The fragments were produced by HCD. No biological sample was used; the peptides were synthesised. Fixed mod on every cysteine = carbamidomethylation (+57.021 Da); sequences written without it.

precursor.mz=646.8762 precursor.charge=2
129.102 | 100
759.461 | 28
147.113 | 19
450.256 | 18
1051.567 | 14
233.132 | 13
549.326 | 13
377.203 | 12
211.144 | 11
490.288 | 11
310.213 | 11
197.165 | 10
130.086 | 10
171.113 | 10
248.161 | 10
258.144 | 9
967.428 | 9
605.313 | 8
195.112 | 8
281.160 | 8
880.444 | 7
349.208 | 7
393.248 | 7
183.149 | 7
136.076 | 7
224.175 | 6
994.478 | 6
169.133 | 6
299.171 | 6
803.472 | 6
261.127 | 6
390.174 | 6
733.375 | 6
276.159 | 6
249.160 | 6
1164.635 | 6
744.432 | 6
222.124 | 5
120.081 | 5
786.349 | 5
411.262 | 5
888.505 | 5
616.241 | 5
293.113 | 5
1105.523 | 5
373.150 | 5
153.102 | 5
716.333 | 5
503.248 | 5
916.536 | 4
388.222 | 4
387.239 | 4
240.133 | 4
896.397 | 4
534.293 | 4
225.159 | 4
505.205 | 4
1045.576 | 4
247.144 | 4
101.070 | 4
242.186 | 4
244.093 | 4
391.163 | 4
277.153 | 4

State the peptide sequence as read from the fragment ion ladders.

The precursor at m/z 646.8762 with charge 2+ has a neutral mass of 1291.738 Da.

With water plus a proton (19.018) as the starting point, the y ladder from the C-terminus reads:
y1 147.113: +128.095 = K
y2 248.161: +101.048 = T
y3 349.208: +101.047 = T
y4 450.256: +101.048 = T
y5 549.326: +99.070 = V
y7 759.461: +210.135 = maybe L/I + P; order not shown
y8 888.505: +129.044 = E
y9 1051.567: +163.062 = Y
Subtract the last y ion from the whole peptide (MH+): 241.18 = maybe K + L/I; order not shown

With a proton (1.007) as the starting point, the b ladder from the N-terminus reads:
b2 242.186: +241.179 = maybe K + L/I; order not shown
b4 534.293: +292.107 = maybe E + Y; order not shown
b6 744.432: +210.139 = maybe L/I + P; order not shown

So far the sequence reads {241.179}YE{210.139}VTTTK, with masses in place of the unread parts.

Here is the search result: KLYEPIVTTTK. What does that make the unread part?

- KL: calculated 241.179, observed 241.179
- PI: calculated 210.137, observed 210.139
The peptide's calculated mass is 1291.739 Da.

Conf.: 99%
Annotated peaks: 129.102 is y1-H2O | 130.086 is y1-NH3 | 136.076 is imm(Y) | 147.113 is y1 | 224.175 is b2-H2O | 225.159 is b2-NH3 | 242.186 is b2 | 248.161 is y2 | 310.213 is int. PIV | 349.208 is y3 | 387.239 is b3-H2O | 388.222 is b3-NH3 | 411.262 is int. PIVT | 450.256 is y4 | 503.248 is int. LYEP | 534.293 is b4 | 549.326 is y5 | 744.432 is b6 | 759.461 is y7 | 888.505 is y8 | 1051.567 is y9